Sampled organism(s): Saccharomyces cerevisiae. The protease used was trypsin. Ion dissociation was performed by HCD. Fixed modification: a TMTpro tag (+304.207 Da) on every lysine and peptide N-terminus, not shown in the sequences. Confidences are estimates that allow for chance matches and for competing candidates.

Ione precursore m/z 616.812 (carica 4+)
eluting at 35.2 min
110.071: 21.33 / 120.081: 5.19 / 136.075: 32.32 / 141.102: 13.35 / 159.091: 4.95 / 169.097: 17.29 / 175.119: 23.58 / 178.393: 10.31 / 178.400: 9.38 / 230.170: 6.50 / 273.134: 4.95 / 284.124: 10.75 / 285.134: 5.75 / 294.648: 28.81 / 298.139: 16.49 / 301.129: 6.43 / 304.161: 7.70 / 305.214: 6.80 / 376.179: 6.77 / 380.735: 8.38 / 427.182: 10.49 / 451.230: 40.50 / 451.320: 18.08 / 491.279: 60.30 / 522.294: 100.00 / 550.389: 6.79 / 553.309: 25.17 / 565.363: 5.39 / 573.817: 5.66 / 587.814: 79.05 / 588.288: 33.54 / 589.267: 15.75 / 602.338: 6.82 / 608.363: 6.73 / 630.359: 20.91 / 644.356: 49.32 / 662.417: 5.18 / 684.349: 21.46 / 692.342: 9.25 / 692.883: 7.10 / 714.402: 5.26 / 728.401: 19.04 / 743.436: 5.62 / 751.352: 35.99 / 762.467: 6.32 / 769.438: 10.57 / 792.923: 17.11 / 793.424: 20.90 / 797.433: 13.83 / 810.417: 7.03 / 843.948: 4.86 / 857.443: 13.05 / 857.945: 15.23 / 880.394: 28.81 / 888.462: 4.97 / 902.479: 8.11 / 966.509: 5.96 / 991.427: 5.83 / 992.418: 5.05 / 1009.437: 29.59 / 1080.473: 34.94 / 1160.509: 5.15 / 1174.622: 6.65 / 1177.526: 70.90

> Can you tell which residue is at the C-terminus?
R = arginine.

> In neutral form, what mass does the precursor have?
2463.219 Da. Working: subtract the proton mass 1.00728 from the m/z, then multiply by 4.

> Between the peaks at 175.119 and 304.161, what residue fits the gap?
Taking the difference yields 129.042, in agreement with glutamate (E), residue mass 129.043.

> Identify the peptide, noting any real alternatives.
ADLRPADMIPAEEYHFER
Est. probability: 99%

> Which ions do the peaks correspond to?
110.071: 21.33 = imm(H) / 120.081: 5.19 = imm(F) / 136.075: 32.32 = imm(Y) / 141.102: 13.35 = PA-CO internal / 159.091: 4.95 = ? / 169.097: 17.29 = PA internal / 175.119: 23.58 = y1 / 178.393: 10.31 = ? / 178.400: 9.38 = ? / 230.170: 6.50 = ? / 273.134: 4.95 = YH-CO internal / 284.124: 10.75 = PAD internal / 285.134: 5.75 = HF internal / 294.648: 28.81 = y4^2+ / 298.139: 16.49 = PAE internal / 301.129: 6.43 = YH internal / 304.161: 7.70 = y2 / 305.214: 6.80 = whole tag / 376.179: 6.77 = y5^2+ / 380.735: 8.38 = b4^2+ / 427.182: 10.49 = PAEE internal / 451.230: 40.50 = y3 / 451.320: 18.08 = ? / 491.279: 60.30 = b2 / 522.294: 100.00 = b7^2+ / 550.389: 6.79 = ? / 553.309: 25.17 = ? / 565.363: 5.39 = ? / 573.817: 5.66 = ? / 587.814: 79.05 = b8^2+ / 588.288: 33.54 = y4 / 589.267: 15.75 = y9^2+ / 602.338: 6.82 = ? / 608.363: 6.73 = ? / 630.359: 20.91 = ? / 644.356: 49.32 = b9^2+ / 662.417: 5.18 = ? / 684.349: 21.46 = ? / 692.342: 9.25 = ? / 692.883: 7.10 = b10^2+ / 714.402: 5.26 = ? / 728.401: 19.04 = b11^2+ / 743.436: 5.62 = b4-NH3 / 751.352: 35.99 = y5 / 762.467: 6.32 = ? / 769.438: 10.57 = ? / 792.923: 17.11 = b12^2+ / 793.424: 20.90 = b12^2+ M+1 / 797.433: 13.83 = ? / 810.417: 7.03 = ? / 843.948: 4.86 = ? / 857.443: 13.05 = b13^2+ / 857.945: 15.23 = b13^2+ M+1 / 880.394: 28.81 = y6 / 888.462: 4.97 = ? / 902.479: 8.11 = ? / 966.509: 5.96 = ? / 991.427: 5.83 = y7-H2O / 992.418: 5.05 = y7-NH3 / 1009.437: 29.59 = y7 / 1080.473: 34.94 = y8 / 1160.509: 5.15 = y9-NH3 / 1174.622: 6.65 = b8 / 1177.526: 70.90 = y9

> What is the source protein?
Down-regulator of invasive growth 1 (DIG1, Q03063), residues 308 to 325.

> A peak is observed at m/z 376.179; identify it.
The ion observed at m/z 376.179 is y5^2+. It represents the last 5 residues (YHFER), charge 2+.

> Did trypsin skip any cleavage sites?
The peptide contains none.